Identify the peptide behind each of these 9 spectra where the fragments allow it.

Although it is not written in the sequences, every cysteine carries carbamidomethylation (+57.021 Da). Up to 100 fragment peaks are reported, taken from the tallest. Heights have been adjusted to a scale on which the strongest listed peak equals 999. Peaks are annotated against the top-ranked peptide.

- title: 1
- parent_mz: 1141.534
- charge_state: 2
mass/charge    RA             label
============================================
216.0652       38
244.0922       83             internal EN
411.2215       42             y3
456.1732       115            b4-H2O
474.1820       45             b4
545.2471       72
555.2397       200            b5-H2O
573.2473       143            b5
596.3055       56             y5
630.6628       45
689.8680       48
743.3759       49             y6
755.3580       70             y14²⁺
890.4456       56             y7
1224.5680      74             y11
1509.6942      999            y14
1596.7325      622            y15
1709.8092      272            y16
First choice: ETENVLSPSTGGGYFFANYTK 0.90
Formula: C103H148N24O35

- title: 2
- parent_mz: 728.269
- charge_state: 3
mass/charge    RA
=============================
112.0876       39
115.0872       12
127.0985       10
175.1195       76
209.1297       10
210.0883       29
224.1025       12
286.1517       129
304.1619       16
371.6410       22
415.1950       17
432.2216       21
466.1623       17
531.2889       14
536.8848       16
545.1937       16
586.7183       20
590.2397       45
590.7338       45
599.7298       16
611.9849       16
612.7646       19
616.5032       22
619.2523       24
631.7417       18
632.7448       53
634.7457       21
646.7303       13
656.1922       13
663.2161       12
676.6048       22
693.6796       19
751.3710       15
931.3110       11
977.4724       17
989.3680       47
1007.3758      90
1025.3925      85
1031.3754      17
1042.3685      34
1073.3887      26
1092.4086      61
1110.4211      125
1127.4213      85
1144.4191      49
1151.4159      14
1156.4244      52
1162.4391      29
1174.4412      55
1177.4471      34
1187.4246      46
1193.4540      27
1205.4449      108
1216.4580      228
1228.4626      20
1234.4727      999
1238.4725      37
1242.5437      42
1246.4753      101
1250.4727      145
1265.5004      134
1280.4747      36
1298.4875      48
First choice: no peptide assigned

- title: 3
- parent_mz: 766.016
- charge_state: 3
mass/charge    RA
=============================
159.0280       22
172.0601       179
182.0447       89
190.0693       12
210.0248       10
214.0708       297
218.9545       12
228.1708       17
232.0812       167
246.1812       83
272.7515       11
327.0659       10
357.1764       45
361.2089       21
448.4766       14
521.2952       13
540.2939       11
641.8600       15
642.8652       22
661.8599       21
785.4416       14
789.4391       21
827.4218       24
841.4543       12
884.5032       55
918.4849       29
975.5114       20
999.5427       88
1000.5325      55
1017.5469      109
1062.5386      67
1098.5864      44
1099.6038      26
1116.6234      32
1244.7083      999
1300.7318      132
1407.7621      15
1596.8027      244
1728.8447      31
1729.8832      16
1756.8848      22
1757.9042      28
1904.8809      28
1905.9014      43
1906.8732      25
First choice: unknown

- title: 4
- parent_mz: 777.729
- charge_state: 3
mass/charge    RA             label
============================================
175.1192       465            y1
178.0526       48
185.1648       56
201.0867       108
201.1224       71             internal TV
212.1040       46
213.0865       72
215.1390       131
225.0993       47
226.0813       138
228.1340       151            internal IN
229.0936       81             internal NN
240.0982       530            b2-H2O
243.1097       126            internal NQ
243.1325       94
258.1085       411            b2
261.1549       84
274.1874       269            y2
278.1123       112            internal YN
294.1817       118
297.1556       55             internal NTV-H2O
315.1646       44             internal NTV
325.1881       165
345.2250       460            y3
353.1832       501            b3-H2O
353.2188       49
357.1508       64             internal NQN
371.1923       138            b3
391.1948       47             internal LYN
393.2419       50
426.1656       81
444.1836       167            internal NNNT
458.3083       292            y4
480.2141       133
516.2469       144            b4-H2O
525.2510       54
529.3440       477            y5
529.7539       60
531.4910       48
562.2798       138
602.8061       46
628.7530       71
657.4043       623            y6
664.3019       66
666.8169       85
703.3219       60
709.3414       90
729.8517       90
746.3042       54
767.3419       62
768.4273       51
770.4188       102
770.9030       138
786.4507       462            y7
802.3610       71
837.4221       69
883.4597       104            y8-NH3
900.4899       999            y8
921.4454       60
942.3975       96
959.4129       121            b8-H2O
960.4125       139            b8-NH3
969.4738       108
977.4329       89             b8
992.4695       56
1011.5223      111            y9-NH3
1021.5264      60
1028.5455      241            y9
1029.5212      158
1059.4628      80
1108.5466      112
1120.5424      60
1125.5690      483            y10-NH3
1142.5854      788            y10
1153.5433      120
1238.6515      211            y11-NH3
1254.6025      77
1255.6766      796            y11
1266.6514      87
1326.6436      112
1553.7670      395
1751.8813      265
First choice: EQLYNNNTVINQNEQALAVR 0.99
Formula: C98H159N31O35

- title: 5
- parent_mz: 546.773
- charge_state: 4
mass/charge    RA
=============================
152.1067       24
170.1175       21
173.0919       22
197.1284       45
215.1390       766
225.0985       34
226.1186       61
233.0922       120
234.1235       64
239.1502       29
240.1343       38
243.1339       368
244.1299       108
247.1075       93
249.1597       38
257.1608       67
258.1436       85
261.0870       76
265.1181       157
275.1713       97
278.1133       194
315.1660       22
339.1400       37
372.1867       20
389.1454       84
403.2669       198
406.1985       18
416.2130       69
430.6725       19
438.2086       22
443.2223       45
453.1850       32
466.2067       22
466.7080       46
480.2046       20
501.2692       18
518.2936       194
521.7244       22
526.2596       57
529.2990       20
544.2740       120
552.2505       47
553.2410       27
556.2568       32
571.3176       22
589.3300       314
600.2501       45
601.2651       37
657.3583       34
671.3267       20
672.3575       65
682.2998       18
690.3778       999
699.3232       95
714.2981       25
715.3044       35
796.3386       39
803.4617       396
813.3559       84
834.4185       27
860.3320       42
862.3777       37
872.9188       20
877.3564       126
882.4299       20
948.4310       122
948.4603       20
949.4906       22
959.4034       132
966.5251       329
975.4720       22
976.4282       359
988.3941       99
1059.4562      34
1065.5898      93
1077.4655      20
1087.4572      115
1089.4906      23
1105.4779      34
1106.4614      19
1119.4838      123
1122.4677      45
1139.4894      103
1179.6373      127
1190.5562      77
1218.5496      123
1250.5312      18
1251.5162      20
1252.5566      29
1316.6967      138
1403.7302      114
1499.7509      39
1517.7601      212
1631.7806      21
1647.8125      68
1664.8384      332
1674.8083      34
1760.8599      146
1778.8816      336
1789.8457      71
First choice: not identified

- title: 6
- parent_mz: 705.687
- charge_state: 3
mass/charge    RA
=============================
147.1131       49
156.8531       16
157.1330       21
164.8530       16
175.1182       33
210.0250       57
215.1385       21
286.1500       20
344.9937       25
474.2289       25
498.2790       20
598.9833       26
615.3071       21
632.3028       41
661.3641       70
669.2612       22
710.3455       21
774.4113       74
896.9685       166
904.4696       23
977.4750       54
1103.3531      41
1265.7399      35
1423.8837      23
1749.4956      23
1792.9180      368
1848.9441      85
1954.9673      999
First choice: no peptide assigned

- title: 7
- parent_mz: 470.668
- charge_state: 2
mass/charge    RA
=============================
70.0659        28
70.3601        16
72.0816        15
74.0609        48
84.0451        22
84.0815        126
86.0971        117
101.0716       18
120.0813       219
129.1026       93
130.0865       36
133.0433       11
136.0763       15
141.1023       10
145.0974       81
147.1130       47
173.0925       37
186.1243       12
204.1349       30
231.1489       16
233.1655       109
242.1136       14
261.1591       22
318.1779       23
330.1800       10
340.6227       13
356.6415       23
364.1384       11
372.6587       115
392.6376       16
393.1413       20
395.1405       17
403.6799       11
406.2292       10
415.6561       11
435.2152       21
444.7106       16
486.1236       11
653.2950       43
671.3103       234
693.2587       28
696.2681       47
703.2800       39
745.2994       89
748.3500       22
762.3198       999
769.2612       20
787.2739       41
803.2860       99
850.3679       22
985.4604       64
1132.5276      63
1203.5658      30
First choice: no peptide assigned

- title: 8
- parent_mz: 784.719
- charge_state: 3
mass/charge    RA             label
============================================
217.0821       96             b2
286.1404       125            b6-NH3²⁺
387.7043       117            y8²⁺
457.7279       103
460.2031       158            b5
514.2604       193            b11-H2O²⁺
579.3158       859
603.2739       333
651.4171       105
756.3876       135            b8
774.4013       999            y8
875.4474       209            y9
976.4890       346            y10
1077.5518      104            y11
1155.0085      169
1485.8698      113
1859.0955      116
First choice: TDATAKPASTTETTTTPAETAASK 0.90
Formula: C96H162N26O42

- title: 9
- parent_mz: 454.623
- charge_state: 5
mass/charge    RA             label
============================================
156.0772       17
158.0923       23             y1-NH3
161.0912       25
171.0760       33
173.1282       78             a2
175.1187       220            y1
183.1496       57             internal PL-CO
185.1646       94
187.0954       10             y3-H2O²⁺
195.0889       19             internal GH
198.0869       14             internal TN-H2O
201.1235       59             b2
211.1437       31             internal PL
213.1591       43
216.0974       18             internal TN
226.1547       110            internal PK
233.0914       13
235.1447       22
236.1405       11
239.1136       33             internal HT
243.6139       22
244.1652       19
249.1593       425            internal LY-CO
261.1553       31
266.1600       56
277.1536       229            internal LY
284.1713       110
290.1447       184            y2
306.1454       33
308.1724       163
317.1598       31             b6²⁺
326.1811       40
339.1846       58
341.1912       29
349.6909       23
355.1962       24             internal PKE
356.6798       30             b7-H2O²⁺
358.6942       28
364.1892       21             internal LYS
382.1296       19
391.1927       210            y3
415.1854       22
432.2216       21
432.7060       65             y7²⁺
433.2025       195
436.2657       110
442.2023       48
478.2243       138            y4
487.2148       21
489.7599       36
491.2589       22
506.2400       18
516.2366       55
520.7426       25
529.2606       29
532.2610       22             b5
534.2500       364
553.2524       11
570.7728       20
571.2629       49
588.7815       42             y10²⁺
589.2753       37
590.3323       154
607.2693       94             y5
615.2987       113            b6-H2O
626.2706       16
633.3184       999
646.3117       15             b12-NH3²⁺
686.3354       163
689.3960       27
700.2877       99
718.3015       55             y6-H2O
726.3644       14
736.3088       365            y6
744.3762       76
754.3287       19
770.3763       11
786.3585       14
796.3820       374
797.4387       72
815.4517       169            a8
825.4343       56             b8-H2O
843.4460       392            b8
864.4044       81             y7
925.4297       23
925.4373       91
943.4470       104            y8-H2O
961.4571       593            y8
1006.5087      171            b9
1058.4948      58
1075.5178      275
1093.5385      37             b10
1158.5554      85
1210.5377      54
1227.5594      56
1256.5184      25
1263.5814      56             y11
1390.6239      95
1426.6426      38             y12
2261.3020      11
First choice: VTGHHTPLYSTNPKEESTDR 0.99
Formula: C96H149N29O35

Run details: The sample comes from Flavobacterium johnsoniae. Cells cross-linked with DSSO, lysed in DDM, anti-GFP agarose pull-down, short SDS-PAGE stacking, in-gel trypsin digest; nanoLC C18 50 cm, Q Exactive Plus, data-dependent top-10 HCD, label-free quantification. The digest was prepared with trypsin. The instrument in this experiment was Q Exactive Plus. Multiply charged fragments may be listed at their singly charged m/z, since the data were charge-deconvoluted.